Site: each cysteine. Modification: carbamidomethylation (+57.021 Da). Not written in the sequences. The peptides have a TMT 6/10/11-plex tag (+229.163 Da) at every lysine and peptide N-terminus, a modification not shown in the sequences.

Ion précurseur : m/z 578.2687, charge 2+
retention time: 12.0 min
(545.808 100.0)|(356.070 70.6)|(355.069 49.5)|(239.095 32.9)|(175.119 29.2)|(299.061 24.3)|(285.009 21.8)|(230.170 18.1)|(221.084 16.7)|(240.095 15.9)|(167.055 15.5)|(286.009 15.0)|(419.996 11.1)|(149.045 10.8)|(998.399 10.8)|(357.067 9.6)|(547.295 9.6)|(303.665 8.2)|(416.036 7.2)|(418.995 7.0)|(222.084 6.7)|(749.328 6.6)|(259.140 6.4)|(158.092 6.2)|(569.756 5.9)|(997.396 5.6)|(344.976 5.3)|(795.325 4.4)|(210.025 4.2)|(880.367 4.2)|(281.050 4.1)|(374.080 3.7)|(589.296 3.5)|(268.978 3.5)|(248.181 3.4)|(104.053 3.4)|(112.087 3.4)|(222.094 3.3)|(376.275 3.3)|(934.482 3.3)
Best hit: MNNCMTR
Confidence: 0.90
Formula: C41[13C]4H79N14[15N]O14S3
Theoretical neutral mass: 1154.5198 Da
Precursor mass error: +2.7 ppm
Cleavages seen: 5 of 6
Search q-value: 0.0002
Measured neutral mass: 1154.523 Da
Fragment ions: y1 175.119 | intact tag 230.170 | b4 749.328 | y2-NH3 259.140 | y1-NH3 158.092 | precursor-NH3^2 569.756 | y6 795.325 | b5 880.367 | b3 589.296 | immonium M 104.053 | immonium R-NH3 112.087

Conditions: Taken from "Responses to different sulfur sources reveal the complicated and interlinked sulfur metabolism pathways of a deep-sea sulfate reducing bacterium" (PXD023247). Organism of origin: Oceanidesulfovibrio marinus. Recorded for this sample: run type: fraction series; strain: CS1; material: cells. Proteolysis: trypsin. The instrument in this experiment was Q Exactive Plus; ions were fragmented by HCD.